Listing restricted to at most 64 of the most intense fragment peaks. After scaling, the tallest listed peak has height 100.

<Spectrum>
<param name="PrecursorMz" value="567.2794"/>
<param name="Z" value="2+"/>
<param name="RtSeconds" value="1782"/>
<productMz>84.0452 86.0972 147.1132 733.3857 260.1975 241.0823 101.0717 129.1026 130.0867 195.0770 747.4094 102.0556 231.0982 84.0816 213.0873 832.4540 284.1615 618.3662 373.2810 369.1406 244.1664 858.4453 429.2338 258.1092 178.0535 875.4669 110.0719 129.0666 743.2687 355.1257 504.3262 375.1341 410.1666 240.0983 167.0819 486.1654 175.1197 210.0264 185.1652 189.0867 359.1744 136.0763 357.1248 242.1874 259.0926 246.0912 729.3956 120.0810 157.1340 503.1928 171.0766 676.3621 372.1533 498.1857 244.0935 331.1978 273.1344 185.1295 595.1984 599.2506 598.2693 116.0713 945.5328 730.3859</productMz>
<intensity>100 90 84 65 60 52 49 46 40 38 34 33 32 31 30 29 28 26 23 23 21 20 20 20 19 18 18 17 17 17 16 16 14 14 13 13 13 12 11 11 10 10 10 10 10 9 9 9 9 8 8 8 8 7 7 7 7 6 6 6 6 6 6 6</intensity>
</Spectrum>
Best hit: EEQENMILK (0.99)
Calculated monoisotopic mass: 1132.5434 Da | Precursor error: +0.7 ppm | Share of listed intensity explained: 68% | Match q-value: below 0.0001 | From protein: Plasma membrane ATPase (FUG_LOCUS580709, A0A4E9ERX9) | Protein positions: 109-117 | Protein's organism: Gibberella zeae | Neutral mass: 1132.544 Da | Residues the ladder does not order: none
Ions assigned: 147.1132 [y1+]; 260.1975 [y2+]; 373.2810 [y3+]; 504.3262 [y4+]; 618.3662 [y5+]; 747.4094 [y6+]; 875.4669 [y7+]; 259.0926 [b2+]; 129.1026 [y1-H2O+]; 130.0867 [y1-NH3+]; 242.1874 [y2-H2O+]; 729.3956 [y6-H2O+]; 730.3859 [y6-NH3+]; 858.4453 [y7-NH3+]; 429.2338 [y7-H2O++]; 241.0823 [b2-H2O+]; 369.1406 [b3-H2O+]; 498.1857 [b4-H2O+]; 743.2687 [b6-H2O+]; 102.0556 [a1+]; 231.0982 [a2+]; 240.0983 [int EQ-H2O]; 244.0935 [int EN]; 246.0912 [int NM]; 258.1092 [int EQ]; 357.1248 [int ENM-H2O]; 359.1744 [int NMI]; 372.1533 [int QEN]; 375.1341 [int ENM]; 503.1928 [int QENM]; 84.0452 [imm E-H2O]; 84.0816 [imm K-NH3]; 86.0972 [imm L/I]; 101.0717 [imm Q]

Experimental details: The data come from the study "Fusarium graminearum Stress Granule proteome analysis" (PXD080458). Species: Fusarium graminearum. Sample conditions: extract: stress granule-enriched fraction. Proteins were digested with trypsin. Instrument = Q Exactive.